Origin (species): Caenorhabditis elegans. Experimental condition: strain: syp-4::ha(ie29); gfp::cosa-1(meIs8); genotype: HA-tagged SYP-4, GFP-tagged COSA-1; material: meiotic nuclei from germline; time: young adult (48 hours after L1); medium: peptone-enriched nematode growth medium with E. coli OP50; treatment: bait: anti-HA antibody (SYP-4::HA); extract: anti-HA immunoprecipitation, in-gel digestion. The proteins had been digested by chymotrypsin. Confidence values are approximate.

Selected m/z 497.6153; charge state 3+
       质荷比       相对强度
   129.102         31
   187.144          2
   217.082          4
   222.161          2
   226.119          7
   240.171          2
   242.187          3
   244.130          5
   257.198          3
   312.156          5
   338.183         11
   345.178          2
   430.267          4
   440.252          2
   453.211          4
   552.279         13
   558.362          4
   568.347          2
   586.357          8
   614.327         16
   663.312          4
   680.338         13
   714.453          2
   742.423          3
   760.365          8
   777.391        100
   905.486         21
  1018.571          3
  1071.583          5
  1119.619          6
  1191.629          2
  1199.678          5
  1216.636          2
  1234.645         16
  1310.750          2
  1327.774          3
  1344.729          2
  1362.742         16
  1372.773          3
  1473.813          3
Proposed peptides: {"KKDTIKPQVDRY": "99%"}
Mods: none | Elemental formula: C66H111N19O20 | Error: -0.8 ppm | Matched intensity: 83% | Source protein: Adenosylhomocysteinase (ahcy-1, P27604) | Position in protein: 319-330 | Taxon: Caenorhabditis elegans | Specificity: one end was not made by the enzyme | Residues whose order the peaks leave open: R11-Y12
Ions assigned: y2 at 338.183, y3 at 453.211, y4 at 552.279, y5 at 680.338, y6 at 777.391, y7 at 905.486, y8 at 1018.571, y9 at 1119.619, y10 at 1234.645, y11 at 1362.742, b2 at 257.198, b2++ at 129.102, b5 at 586.357, b6 at 714.453, y5-NH3 at 663.312, y6-NH3 at 760.365, y10-H2O at 1216.636, y11-H2O at 1344.729, b2-NH3 at 240.171, b5-H2O at 568.347, a5 at 558.362, int(DT) at 217.082, int(PQ) at 226.119, int(IK) at 242.187, int(KD) at 244.130, int(KDT) at 345.178